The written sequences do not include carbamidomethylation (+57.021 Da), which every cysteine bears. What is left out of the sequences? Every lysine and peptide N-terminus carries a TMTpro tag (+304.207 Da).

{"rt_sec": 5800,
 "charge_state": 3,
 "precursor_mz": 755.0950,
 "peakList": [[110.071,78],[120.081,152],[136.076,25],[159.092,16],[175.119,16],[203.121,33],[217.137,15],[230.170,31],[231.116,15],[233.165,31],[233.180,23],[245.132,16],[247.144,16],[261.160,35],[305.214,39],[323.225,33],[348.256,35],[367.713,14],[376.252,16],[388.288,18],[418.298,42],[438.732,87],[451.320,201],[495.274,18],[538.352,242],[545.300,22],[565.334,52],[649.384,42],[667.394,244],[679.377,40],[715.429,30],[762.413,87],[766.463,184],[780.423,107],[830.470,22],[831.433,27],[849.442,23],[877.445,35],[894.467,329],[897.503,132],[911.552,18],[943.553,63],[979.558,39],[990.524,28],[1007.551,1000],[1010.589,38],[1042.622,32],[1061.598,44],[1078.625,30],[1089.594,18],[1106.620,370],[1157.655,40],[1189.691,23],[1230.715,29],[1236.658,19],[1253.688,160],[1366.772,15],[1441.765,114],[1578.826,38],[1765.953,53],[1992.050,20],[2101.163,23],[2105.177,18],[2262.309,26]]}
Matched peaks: y1+ +K = 451.320; y2+ +S = 538.352; y3+ +E = 667.394; y4+ +V = 766.463; y5+ +M = 897.503; y6+ +I = 1010.589; y7+ +F = 1157.655; b1+ +L = 418.298; b2+ +M[Oxidation] = 565.334; b3+ +N = 679.377; b4+ +T = 780.423; b5+ +N = 894.467; b6+ +L = 1007.551; b7+ +V = 1106.620; b8+ +F = 1253.688; b9+ +I = 1366.772; y3-H2O+ = 649.384; b4-H2O+ = 762.413; b5-CH4SO+ = 830.470; b5-NH3+ = 877.445; b6-CH4SO+ = 943.553; b6-NH3+ = 990.524; b7-CH4SO+ = 1042.622; b7-NH3+ = 1089.594; b8-CH4SO+ = 1189.691; b8-NH3+ = 1236.658; a6+ = 979.558; a7+ = 1078.625; internal MV-CO = 203.121; internal IM-CO = 217.137; internal MV = 231.116; internal FI-CO = 233.165; internal IM = 245.132; internal VF = 247.144; internal FI = 261.160; imm(F) = 120.081; cleaved tag = 305.214
ID: LM[Oxidation]NTNLVFIMVESK
Est. probability: 0.99
PTMs: oxidation on M2; Elemental formula: C89[13C]14H173N19[15N]4O28S2; Monoisotopic mass: 2262.2613 Da; Bond coverage: 13 of 13; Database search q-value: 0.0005; Source protein: Voltage-dependent calcium channel subunit alpha-2/delta-1 (Cacna2d1, P54290); Protein positions: 996-1009; Observed mass: 2262.263 Da; Order taken from the database: none

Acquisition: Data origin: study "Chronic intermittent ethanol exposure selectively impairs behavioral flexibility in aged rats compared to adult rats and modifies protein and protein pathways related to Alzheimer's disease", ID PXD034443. The sample derives from Rattus norvegicus. Digestion enzyme: trypsin. Measurements were performed with Q Exactive HF as the instrument.